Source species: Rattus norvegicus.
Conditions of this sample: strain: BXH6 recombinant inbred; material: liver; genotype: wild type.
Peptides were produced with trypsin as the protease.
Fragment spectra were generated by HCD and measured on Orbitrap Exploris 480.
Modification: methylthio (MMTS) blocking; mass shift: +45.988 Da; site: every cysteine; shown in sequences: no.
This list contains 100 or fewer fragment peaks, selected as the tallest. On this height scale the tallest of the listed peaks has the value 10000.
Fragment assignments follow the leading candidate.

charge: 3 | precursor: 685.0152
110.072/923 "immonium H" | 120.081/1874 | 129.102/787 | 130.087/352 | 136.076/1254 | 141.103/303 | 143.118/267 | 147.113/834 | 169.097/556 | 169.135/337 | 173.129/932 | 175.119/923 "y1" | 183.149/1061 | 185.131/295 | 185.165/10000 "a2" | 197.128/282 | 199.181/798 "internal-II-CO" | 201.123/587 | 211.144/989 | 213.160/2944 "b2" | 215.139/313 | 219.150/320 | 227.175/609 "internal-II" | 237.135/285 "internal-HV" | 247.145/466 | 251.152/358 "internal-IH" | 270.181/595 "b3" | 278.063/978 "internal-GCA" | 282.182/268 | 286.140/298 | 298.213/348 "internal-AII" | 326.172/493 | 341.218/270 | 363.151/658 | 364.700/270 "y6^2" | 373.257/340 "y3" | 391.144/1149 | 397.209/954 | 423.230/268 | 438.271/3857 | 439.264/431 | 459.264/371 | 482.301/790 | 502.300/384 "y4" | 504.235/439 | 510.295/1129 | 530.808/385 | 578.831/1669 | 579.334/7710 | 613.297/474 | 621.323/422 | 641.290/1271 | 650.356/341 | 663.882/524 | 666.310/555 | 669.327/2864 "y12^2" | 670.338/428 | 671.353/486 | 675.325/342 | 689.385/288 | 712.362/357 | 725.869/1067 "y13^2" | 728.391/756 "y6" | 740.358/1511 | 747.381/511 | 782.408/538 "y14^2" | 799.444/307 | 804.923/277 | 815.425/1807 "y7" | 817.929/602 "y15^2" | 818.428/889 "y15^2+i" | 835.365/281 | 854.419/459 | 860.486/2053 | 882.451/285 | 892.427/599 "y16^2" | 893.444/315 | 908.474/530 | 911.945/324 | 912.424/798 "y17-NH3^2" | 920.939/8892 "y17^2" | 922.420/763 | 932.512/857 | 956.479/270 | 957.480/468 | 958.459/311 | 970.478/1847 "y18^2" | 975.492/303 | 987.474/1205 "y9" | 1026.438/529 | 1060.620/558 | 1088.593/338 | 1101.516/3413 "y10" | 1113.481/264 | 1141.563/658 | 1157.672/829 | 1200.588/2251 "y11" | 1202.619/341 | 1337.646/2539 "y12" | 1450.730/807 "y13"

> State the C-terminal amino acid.
R = arginine.

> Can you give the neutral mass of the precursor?
Mass (neutral) 2052.024 Da, computed as (m/z − 1.00728) × 3.

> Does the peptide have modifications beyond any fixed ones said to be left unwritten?
Nope.

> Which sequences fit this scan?
1) LVGCAIIHVNGDSPEEVVR (very strong, 99%)
Probably co-isolated: APLDIPIPDPPPK [z=2] - y1 147.113, b2 169.097, b3 282.182, y3 341.218, b4 397.209, y4 438.271, b5 510.295, y6 650.356, y8 860.486, b9 932.512, y10 1088.593